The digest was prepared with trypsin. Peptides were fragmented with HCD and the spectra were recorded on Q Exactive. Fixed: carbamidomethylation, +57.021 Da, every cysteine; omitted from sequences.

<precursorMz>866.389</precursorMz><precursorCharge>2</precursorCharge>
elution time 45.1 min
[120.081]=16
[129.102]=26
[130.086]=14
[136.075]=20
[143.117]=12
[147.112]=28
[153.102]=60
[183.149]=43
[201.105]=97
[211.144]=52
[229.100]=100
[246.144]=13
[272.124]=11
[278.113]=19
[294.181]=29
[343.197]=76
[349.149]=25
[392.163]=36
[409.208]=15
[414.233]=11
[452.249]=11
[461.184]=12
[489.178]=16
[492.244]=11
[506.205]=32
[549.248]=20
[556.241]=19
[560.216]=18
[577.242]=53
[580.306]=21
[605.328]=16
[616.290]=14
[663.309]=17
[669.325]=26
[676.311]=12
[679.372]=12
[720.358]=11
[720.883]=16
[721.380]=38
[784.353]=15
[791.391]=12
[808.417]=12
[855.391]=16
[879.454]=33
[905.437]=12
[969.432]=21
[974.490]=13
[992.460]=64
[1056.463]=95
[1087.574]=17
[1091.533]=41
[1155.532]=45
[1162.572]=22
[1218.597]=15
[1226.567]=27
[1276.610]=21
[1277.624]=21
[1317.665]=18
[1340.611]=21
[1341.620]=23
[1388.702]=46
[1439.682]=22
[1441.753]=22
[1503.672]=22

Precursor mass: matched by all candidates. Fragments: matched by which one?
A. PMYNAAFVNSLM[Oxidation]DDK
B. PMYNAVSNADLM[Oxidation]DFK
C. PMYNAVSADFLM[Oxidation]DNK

PMYNAVSNADLM[Oxidation]DFK, candidate B.

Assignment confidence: 99%
Fragment annotation:
120.081 → imm(F)
129.102 → y1-H2O
130.086 → y1-NH3
136.075 → imm(Y)
147.112 → y1
201.105 → a2
229.100 → b2
278.113 → internal-YN
294.181 → y2
349.149 → internal-YNA
392.163 → b3
409.208 → y3
489.178 → b4-NH3
492.244 → y4-CH4SO
506.205 → b4
549.248 → a5
556.241 → y4
560.216 → b5-NH3
577.242 → b5
605.328 → y5-CH4SO
669.325 → y5
676.311 → b6
720.358 → y6-CH4SO
784.353 → y6
791.391 → y7-CH4SO
855.391 → y7
905.437 → y8-CH4SO
969.432 → y8
992.460 → y9-CH4SO
1056.463 → y9
1091.533 → y10-CH4SO
1155.532 → y10
1162.572 → y11-CH4SO
1226.567 → y11
1276.610 → y12-CH4SO
1277.624 → y12-CH4SO M+1
1340.611 → y12
1341.620 → y12 M+1
1439.682 → y13-CH4SO
1503.672 → y13